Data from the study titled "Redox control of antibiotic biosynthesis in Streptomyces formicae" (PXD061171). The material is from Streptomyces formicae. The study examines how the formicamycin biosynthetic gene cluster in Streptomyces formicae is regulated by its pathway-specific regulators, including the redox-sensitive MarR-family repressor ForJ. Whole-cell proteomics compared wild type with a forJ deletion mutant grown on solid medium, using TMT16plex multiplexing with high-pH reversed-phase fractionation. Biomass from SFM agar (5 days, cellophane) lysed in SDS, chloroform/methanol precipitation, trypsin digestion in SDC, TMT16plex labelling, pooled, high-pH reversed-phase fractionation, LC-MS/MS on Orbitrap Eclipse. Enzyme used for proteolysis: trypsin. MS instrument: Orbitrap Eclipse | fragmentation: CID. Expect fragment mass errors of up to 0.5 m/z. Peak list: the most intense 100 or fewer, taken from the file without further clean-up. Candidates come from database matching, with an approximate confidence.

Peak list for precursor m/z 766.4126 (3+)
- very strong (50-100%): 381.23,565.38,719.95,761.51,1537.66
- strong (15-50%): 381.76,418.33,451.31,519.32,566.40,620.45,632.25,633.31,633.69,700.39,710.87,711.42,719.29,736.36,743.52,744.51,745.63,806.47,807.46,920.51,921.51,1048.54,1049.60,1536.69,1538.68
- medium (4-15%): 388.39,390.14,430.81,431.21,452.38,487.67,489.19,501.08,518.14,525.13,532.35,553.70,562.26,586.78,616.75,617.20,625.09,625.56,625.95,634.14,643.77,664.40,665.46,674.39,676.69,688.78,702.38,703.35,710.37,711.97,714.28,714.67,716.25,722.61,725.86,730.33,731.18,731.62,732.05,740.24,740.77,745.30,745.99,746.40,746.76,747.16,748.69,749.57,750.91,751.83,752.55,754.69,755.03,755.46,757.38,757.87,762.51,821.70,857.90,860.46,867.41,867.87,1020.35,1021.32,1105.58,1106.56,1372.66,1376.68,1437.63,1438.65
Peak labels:
  381.23 y4++
  418.33 b1
  430.81 y5++
  451.31 y1
  452.38 y1 isotope
  519.32 b2
  565.38 y2
  566.40 y2 isotope
  620.45 b3
  625.56 y9++
  664.40 y3
  665.46 y3 isotope
  710.37 b10-H2O++
  719.29 b10++
  743.52 y4-H2O
  761.51 y4
  762.51 y4 isotope
  806.47 b4
  807.46 b4 isotope
  857.90 b13-H2O++
  860.46 y5
  867.41 b13++
  920.51 b5
  921.51 b5 isotope
  1048.54 b6
  1049.60 b6 isotope
  1105.58 b7
  1106.56 b7 isotope
  1437.63 b10
  1438.65 b10 isotope
  1536.69 b11
Ranked matches: {"(tmtpro)-ITTWNQGC(cam)GDVPVNK(tmtpro)": "99%"}
PTMs: a TMTpro tag on the N-terminus, carbamidomethylation on C8 and a TMTpro tag on K15
Elemental formula: C88[13C]14H163N23[15N]4O30S
Theoretical neutral mass: 2296.2131 Da
Backbone bonds with an ion: 12 of 14
Species: Streptomyces formicae
Precursor neutral mass: 2296.216 Da
Order taken from the database: C8-D10